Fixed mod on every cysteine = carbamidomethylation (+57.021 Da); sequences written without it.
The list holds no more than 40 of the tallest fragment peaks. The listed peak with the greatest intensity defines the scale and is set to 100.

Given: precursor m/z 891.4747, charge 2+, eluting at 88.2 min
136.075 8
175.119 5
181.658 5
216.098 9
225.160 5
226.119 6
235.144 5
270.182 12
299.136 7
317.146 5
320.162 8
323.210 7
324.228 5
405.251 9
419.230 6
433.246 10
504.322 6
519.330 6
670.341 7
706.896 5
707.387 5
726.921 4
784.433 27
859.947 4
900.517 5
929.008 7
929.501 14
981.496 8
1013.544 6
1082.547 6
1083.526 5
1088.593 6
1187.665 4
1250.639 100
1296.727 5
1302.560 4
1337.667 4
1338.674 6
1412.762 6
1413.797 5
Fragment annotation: 136.075: Imm-Y; 175.119: y1; 270.182: b3; 320.162: int(GVY); 405.251: a4; 419.230: int(GVYV); 433.246: b4; 981.496: y9; 1082.547: y10; 1250.639: y12
Top hit: LGVYVPATGTTAAIEYR
Probability: 90%
PTMs: none
Molecular formula: C81H128N20O25
Calculated monoisotopic mass: 1780.9359 Da
Mass error: -0.6 ppm
Bond coverage: 6 of 16
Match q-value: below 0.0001
Protein: Beta-lactamase (blaC, P9WKD3)
Protein positions: 59-75
Neutral mass: 1780.935 Da

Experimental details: This sample is of Mycobacterium tuberculosis H37Rv origin. Cleaved with trypsin. Instrument of acquisition: Orbitrap Eclipse.